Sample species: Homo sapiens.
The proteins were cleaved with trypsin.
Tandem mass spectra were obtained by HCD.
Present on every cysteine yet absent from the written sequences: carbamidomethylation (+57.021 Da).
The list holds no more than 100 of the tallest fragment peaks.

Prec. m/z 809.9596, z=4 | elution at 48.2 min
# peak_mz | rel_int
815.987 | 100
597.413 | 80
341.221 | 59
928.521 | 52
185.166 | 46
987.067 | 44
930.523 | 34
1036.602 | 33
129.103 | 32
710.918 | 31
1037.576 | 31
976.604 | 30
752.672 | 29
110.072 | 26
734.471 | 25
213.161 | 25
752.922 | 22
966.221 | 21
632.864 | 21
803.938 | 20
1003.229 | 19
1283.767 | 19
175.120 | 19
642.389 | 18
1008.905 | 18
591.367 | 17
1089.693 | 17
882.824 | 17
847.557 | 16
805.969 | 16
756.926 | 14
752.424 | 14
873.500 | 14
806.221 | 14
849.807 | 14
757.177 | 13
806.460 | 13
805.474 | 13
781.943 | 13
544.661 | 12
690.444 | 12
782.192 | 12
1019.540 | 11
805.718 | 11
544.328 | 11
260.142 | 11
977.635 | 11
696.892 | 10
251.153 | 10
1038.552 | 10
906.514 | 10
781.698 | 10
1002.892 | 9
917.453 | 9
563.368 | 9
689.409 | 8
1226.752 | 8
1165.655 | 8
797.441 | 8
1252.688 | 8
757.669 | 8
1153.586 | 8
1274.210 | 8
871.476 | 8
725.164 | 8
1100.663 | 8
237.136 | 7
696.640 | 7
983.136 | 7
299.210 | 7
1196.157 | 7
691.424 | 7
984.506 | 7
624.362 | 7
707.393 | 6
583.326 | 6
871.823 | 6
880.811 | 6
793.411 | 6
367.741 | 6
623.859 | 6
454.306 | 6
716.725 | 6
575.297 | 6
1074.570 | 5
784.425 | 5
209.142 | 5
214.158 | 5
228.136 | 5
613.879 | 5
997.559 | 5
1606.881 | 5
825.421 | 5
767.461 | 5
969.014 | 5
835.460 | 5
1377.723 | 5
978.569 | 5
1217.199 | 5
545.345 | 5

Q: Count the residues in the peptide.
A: 28 residues.

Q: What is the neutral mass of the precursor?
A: The neutral mass is 3235.809 Da, from (m/z − 1.00728) × 4.

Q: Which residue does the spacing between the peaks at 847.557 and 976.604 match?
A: The observed gap, 129.047, agrees with the residue mass of glutamate (E), 129.043.

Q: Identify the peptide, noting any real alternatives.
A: LVQIHVDTMKVINDPIHGHIELHPLLVR, 0.99

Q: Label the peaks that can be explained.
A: 175.120 y(1), 597.413 y(5), 299.210 y(5)^2, 734.471 y(6), 367.741 y(6)^2, 847.557 y(7), 976.604 y(8), 1089.693 y(9), 545.345 y(9)^2, 1226.752 y(10), 613.879 y(10)^2, 1283.767 y(11), 642.389 y(11)^2, 710.918 y(12)^2, 767.461 y(13)^2, 815.987 y(14)^2, 544.328 y(14)^3, 873.500 y(15)^2, 930.523 y(16)^2, 987.067 y(17)^2, 1036.602 y(18)^2, 1274.210 y(22)^2, 849.807 y(22)^3, 882.824 y(23)^3, 928.521 y(24)^3, 966.221 y(25)^3, 1008.905 y(26)^3, 756.926 y(26)^4, 781.698 y(27)^4, 213.161 b(2), 341.221 b(3), 454.306 b(4), 591.367 b(5), 690.444 b(6), 906.514 b(8), 1165.655 b(10), 583.326 b(10)^2, 632.864 b(11)^2, 689.409 b(12)^2, 1606.881 b(14), 803.938 b(14)^2, 716.725 b(19)^3, 797.441 b(21)^3, 880.811 b(23)^3, 1019.540 b(9)-18, 623.859 b(11)-18^2, 185.166 a(2), 563.368 a(5), 209.142 int(HV-28), 228.136 int(VQ), 237.136 int(HV), 251.153 int(IH), 110.072 immonium H, 544.661 y(14)^3 iso1, 624.362 b(11)-18^2 iso1, 757.177 y(26)^4 iso1, 781.943 y(27)^4 iso1, 782.192 y(27)^4 iso2